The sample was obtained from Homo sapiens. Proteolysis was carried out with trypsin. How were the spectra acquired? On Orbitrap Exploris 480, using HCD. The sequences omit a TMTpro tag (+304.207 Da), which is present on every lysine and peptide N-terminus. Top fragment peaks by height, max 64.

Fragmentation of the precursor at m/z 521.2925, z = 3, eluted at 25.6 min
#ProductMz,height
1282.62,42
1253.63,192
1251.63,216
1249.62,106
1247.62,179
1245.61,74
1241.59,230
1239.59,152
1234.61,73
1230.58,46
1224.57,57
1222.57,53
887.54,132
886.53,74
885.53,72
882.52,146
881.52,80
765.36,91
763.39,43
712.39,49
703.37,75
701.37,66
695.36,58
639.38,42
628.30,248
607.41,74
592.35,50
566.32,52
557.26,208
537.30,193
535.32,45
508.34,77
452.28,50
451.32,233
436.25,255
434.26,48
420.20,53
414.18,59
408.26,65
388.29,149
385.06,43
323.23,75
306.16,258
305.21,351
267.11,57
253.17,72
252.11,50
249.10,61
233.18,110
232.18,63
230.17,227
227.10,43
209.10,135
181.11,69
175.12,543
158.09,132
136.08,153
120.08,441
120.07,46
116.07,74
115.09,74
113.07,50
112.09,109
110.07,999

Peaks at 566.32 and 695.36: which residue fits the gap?
Observed difference: 129.04. Matching residue: glutamate (E). Residue mass: 129.04.

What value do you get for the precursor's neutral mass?
In daltons, 1560.856, from (m/z − 1.00728) × 3.

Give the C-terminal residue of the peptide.
R, arginine.

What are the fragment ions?
ion	m/z
y(1) +R	175.12
y(2) +M	306.16
y(4) 2+ +KE	434.26
b(1) +F	452.28
b(2) +N	566.32
b(3) +E	695.36
y(1)-NH3	158.09
immonium R-NH3	112.09
immonium F	120.08
intact tag	305.21

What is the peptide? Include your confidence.
FNEKEMR
Probability correct: 95%